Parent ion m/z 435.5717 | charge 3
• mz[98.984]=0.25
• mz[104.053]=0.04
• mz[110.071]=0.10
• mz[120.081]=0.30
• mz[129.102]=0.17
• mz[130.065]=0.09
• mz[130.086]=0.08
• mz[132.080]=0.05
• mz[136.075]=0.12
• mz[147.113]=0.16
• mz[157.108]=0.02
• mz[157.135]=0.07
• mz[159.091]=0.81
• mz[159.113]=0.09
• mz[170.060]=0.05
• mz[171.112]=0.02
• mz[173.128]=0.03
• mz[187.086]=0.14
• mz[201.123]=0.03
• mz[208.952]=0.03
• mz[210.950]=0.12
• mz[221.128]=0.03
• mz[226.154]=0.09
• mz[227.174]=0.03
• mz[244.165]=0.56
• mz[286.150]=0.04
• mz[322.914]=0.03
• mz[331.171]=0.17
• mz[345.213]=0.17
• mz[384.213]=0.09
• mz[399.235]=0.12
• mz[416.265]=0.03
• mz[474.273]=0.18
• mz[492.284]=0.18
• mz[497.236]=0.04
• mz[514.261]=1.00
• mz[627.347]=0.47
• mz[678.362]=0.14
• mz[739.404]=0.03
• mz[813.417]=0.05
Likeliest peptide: REIDLWFTPK
Confidence: almost certain, 99%
Other possibilities: none close
Calculated monoisotopic mass: 1303.6925 Da
Mass error: +0.6 ppm
Intensity explained: 76%
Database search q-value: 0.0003
Order not fixed by the main ion series: R1-E2
Assigned peaks: 120.081 F immonium | 129.102 y(1)-18 | 130.086 y(1)-17 | 147.113 y(1) | 159.091 W immonium | 226.154 y(2)-18 | 244.165 y(2) | 286.150 b(2) | 331.171 y(5)-17^2 | 345.213 y(3) | 399.235 b(3) | 474.273 y(4)-18 | 492.284 y(4) | 497.236 b(4)-17 | 514.261 b(4) | 627.347 b(5) | 678.362 y(5) | 813.417 b(6)

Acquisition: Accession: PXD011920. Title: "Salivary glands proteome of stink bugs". Sample conditions: material: salivary glands (mature females); extract: soluble protein, trypsin digest. The sample was digested using trypsin. Instrument for these spectra: Q Exactive Plus.